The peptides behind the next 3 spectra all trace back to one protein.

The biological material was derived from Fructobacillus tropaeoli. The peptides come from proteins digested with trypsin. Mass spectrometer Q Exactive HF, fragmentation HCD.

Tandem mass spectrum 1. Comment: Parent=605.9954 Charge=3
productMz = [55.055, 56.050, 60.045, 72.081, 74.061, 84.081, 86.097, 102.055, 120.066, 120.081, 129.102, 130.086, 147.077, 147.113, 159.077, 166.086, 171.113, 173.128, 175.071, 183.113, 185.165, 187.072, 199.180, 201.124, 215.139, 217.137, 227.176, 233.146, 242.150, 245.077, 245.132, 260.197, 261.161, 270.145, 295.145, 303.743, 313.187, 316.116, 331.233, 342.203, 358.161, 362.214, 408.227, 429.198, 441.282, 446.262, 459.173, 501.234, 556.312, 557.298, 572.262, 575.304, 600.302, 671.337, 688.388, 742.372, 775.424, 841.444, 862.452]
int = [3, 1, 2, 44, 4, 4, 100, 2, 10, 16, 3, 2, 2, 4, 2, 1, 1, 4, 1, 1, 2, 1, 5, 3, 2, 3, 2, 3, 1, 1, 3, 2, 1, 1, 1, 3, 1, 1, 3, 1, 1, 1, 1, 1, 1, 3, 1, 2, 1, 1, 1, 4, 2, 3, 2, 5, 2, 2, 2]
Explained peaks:
mz,ion
147.113,y1
74.061,y1 2+
260.197,y2
331.233,y3
446.262,y4
575.304,y5
688.388,y6
775.424,y7
862.452,y8
187.072,b2
501.234,b5
600.302,b6
671.337,b7
742.372,b8
841.444,b9
129.102,y1-H2O
130.086,y1-NH3
557.298,y5-H2O
159.077,a2
147.077,int SS-CO
171.113,int AV
173.128,int LS-CO
175.071,int SS
183.113,int LS-H2O
201.124,int LS
242.150,int AVA
245.077,int ED
313.187,int AVAA
316.116,int EDA
358.161,int IED
429.198,int IEDA
60.045,immonium S
72.081,immonium V
84.081,immonium K-NH3
86.097,immonium L/I
102.055,immonium E
Suggested sequence: DADKAVAAVLSSIEDALK
Probability: 0.99
Other candidates: none found

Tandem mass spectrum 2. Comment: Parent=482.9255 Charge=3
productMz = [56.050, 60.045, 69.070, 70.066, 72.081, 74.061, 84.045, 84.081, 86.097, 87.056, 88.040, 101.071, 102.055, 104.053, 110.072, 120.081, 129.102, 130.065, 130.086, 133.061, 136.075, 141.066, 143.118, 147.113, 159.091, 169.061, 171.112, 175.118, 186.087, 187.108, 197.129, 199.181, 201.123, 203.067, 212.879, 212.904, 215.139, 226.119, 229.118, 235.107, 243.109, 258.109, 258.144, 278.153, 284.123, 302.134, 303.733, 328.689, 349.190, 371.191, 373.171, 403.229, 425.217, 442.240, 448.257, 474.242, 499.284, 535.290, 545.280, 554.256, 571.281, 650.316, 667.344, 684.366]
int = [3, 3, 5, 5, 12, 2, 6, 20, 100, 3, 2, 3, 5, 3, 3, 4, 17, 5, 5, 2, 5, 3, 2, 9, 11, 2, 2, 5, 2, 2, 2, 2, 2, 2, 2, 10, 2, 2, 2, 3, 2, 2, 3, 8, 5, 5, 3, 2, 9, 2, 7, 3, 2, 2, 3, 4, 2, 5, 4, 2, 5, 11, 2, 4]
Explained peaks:
mz,ion
147.113,y1
74.061,y1 2+
278.153,y2
349.190,y3
448.257,y4
535.290,y5
650.316,y6
186.087,b2
442.240,b4
571.281,b5
684.366,b6
129.102,y1-H2O
130.086,y1-NH3
169.061,b2-NH3
425.217,b4-NH3
554.256,b5-NH3
667.344,b6-NH3
143.118,int VA-CO
171.112,int VA
187.108,int SV
201.123,int ID-CO
203.067,int DS
229.118,int ID
258.109,int QE
258.144,int SVA
284.123,int DSV-H2O
302.134,int DSV
371.191,int QEL
373.171,int DSVA
499.284,int KQEL
60.045,immonium S
72.081,immonium V
84.045,immonium E-H2O
84.081,immonium K-NH3
86.097,immonium L/I
87.056,immonium N
88.040,immonium D
101.071,immonium Q
102.055,immonium E
104.053,immonium M
Suggested sequence: ANKQELIDSVAMK
Probability: 0.99
Other candidates: none found

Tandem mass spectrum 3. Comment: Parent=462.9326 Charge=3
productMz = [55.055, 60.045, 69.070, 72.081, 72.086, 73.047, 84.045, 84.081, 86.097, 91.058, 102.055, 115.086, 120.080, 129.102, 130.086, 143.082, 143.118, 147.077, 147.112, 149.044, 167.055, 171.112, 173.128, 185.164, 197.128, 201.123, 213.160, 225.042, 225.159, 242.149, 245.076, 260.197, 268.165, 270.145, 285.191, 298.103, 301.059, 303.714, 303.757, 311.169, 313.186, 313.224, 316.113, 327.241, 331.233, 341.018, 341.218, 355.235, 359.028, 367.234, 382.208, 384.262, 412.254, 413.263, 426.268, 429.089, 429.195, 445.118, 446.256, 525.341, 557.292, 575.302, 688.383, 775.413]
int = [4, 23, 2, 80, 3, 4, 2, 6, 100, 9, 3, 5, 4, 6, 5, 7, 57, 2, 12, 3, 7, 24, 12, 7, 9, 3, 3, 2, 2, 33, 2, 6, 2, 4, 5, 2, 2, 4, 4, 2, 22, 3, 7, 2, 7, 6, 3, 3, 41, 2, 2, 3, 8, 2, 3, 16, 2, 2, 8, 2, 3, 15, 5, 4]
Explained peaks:
mz,ion
147.112,y1
260.197,y2
331.233,y3
446.256,y4
575.302,y5
688.383,y6
775.413,y7
171.112,b2
242.149,b3
313.186,b4
412.254,b5
525.341,b6
129.102,y1-H2O
130.086,y1-NH3
313.224,y3-H2O
557.292,y5-H2O
143.118,a2
285.191,a4
384.262,a5
115.086,int AA-CO
143.082,int AA
173.128,int LS-CO
185.164,int VL-CO
201.123,int LS
213.160,int VL
245.076,int ED
298.103,int EDA-H2O
316.113,int EDA
341.218,int VAAV
355.235,int AAVL
429.195,int IEDA
60.045,immonium S
72.081,immonium V
84.045,immonium E-H2O
84.081,immonium K-NH3
86.097,immonium L/I
102.055,immonium E
Suggested sequence: AVAAVLSSIEDALK
Probability: 0.99
Other candidates: none found

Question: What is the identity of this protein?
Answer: DNA-binding protein HU (FTRO_0011000, A0A3F3H072).

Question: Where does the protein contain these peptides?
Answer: ANKQELIDSVAMK (2-14), DADKAVAAVLSSIEDALK (21-38), AVAAVLSSIEDALK (25-38).

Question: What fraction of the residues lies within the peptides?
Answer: The coverage comes to 31 of 91 residues, or 34%.